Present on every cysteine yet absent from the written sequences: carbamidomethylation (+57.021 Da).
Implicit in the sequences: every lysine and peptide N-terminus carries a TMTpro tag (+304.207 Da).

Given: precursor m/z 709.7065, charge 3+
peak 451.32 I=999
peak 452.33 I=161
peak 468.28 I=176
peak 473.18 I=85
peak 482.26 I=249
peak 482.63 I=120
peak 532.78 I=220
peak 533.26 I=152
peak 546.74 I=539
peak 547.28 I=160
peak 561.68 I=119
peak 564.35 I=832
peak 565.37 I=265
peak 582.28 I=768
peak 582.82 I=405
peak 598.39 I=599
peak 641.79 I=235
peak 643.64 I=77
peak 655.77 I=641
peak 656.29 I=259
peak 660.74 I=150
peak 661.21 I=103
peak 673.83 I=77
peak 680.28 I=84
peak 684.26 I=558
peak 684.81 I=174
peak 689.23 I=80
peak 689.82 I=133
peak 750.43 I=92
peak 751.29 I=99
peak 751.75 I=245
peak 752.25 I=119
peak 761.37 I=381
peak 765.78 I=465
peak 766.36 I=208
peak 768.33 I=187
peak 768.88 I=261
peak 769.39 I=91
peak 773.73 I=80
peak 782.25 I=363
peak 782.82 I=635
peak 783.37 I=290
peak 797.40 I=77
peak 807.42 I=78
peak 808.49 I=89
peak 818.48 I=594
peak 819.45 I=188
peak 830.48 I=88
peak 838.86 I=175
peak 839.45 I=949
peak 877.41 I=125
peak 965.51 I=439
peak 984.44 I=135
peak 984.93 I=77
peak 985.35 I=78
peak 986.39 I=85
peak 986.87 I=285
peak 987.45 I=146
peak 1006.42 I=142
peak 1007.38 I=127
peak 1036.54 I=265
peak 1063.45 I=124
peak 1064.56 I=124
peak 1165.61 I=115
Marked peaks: {"451.32": "y1", "564.35": "y2", "750.43": "y3", "807.42": "y4", "561.68": "y7^2", "877.41": "b6", "1006.42": "b7", "1063.45": "b8", "660.74": "b10^2", "689.23": "b11^2", "782.82": "b12^2", "838.86": "b13^2", "452.33": "y1 M+1", "565.37": "y2 M+1"}
Peptide: LSEGGEEGPCGWLK
Probability correct: 0.90
Modified residues: only the fixed ones | Chemical formula: C81[13C]14H149N19[15N]4O29S | Precursor mass error: +0.6 ppm | Backbone bonds with an ion: 7 of 13 | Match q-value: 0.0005 | Source protein: 3-demethylubiquinone-9 3-methyltransferase (KY5_0286, A0A291Q1D8) | Location: 93-106 | Protein's organism: Streptomyces formicae

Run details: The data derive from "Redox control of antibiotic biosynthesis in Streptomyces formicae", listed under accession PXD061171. The analysed material came from Streptomyces formicae. The sample: material: whole-cell biomass; medium: SFM agar; time: 5 days growth. The enzyme used for digestion was trypsin. How were the spectra acquired? On Orbitrap Eclipse, using CID. Fragments were measured at unit resolution, so match them within 0.5 m/z.